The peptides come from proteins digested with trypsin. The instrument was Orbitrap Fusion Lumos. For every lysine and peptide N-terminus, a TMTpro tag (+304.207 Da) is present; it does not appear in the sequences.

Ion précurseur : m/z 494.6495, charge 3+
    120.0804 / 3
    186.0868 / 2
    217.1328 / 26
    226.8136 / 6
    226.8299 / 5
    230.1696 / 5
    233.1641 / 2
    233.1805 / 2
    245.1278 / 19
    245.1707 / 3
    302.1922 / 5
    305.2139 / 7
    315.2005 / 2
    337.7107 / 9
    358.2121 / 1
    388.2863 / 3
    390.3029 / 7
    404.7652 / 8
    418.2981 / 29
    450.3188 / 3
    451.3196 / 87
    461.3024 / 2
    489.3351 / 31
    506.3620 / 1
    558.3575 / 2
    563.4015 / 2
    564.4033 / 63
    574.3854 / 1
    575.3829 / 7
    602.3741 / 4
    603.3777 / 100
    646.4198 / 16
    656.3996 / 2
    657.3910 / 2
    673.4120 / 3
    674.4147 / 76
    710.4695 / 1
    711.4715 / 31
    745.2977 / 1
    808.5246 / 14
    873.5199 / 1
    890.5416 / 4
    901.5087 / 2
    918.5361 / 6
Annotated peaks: [(451.3196, "y1"), (564.4033, "y2"), (711.4715, "y3"), (808.5246, "y4"), (404.7652, "y4²⁺"), (418.2981, "b1"), (489.3351, "b2"), (603.3777, "b3"), (674.4147, "b4"), (918.5361, "b6"), (656.3996, "b4-H2O"), (657.3910, "b4-NH3"), (901.5087, "b6-NH3"), (390.3029, "a1"), (575.3829, "a3"), (646.4198, "a4"), (890.5416, "a6"), (186.0868, "int. AN"), (217.1328, "int. PF-CO"), (245.1278, "int. PF"), (358.2121, "int. PFI"), (120.0804, "immonium F"), (305.2139, "cleaved tag")]
Sequence: LANAPFIK, secure, 99%
Mods: only the fixed ones | Calculated monoisotopic mass: 1480.9263 Da | Matched intensity: 90% | Bond coverage: 7 of 7 | Stretches of unproven order: none